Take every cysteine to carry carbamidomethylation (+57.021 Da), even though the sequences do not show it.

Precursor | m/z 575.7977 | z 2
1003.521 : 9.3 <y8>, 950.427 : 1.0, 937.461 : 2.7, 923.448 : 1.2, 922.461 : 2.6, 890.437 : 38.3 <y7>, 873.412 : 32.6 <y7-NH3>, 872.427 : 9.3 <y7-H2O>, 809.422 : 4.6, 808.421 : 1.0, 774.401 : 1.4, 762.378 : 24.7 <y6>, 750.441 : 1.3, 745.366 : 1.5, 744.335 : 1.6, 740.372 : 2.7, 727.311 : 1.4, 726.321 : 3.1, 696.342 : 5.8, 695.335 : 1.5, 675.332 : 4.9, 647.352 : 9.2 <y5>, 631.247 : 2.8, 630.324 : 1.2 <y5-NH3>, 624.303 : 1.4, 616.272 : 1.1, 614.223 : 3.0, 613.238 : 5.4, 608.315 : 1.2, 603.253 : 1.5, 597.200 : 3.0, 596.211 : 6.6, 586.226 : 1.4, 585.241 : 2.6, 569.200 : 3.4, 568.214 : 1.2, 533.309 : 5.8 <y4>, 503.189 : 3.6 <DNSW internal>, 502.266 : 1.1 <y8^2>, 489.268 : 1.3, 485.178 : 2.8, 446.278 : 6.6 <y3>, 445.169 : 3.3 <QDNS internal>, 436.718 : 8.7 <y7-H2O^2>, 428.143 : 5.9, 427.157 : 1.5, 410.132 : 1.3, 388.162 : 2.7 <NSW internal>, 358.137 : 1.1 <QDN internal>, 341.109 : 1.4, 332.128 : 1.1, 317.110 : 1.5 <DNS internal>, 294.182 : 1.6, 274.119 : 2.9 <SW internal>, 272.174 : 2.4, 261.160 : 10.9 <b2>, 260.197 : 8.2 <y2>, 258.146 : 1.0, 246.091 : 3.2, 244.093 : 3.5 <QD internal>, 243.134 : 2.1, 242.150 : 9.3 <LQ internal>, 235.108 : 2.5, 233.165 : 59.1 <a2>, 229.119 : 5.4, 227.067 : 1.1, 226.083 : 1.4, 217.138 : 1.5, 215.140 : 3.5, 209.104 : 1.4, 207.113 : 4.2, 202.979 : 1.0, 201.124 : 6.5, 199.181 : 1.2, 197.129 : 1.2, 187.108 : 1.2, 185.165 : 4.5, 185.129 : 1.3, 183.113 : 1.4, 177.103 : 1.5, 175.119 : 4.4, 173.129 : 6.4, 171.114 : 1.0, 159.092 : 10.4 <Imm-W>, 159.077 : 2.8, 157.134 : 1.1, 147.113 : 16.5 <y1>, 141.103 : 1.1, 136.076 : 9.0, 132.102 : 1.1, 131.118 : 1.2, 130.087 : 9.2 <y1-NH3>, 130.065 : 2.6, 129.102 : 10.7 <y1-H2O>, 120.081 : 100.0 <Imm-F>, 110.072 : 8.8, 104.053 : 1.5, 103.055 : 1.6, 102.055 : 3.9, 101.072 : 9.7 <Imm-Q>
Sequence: FLQDNSWIK (prob. 99%)
Chemical formula: C54H79N13O15; Calculated mass: 1149.5819 Da; From protein: Sciellin (SCEL, O95171)

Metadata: Taxonomy: Homo sapiens. Sample details: material: stimulated saliva; extract: LysC and trypsin digest; method: nano-LC C18 reversed phase, Q Exactive HF, top12 DDA HCD. Fragmentation technique: HCD.